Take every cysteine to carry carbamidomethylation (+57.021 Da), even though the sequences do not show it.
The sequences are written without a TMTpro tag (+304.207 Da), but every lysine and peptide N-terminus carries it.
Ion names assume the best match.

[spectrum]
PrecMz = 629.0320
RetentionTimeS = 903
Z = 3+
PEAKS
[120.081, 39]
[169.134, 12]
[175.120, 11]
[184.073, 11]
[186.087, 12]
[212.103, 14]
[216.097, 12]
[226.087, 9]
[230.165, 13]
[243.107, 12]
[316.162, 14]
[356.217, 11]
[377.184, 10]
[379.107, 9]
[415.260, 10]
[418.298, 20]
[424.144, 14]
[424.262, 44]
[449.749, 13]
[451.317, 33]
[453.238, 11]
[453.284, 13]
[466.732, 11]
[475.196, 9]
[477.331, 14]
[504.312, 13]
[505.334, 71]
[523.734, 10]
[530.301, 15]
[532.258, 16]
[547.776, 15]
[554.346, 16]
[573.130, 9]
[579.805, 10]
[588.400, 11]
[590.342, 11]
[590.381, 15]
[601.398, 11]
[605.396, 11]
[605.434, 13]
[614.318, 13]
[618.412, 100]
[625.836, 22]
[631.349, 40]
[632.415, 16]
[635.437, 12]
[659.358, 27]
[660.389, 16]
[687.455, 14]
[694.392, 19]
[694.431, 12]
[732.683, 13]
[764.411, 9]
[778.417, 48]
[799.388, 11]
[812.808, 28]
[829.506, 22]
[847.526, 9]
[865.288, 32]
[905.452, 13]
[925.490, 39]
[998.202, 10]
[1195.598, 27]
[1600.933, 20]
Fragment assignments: 175.12 -> y_1 +R | 530.30 -> y_4 +NQL | 631.35 -> y_5 +T | 778.42 -> y_6 +F | 925.49 -> y_7 +F | 505.33 -> b_2 +SL | 618.41 -> b_3 +L | 847.53 -> b_5 +QT | 614.32 -> y_5-NH3 | 625.84 -> y_10-NH3 2+ | 829.51 -> b_5-H2O | 477.33 -> a_2 | 120.08 -> immonium F
Match: SLLQTLFFTNQLR
Assignment confidence: 98%
Mods: only the fixed ones
Formula: C81[13C]7H142N20[15N]2O23
Theoretical neutral mass: 1884.0794 Da
Precursor mass error: -2.8 ppm
Cleavages seen: 8 of 12
Protein: Ubiquitin carboxyl-terminal hydrolase 7 (USP7, Q93009)
Neutral mass: 1884.074 Da
Peptide ends: one end was not made by the enzyme
Residues whose order the peaks leave open: S1-L2, Q4-T5, N10-L12

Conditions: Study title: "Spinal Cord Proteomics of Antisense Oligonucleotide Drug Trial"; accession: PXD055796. The analysed material came from Homo sapiens. Experimental condition: run type: fraction series; material: spinal cord tissue; extract: high-pH reversed-phase peptide fraction; fraction: 60. Proteolysis was carried out with trypsin. Spectra were recorded on Orbitrap Astral using HCD fragmentation.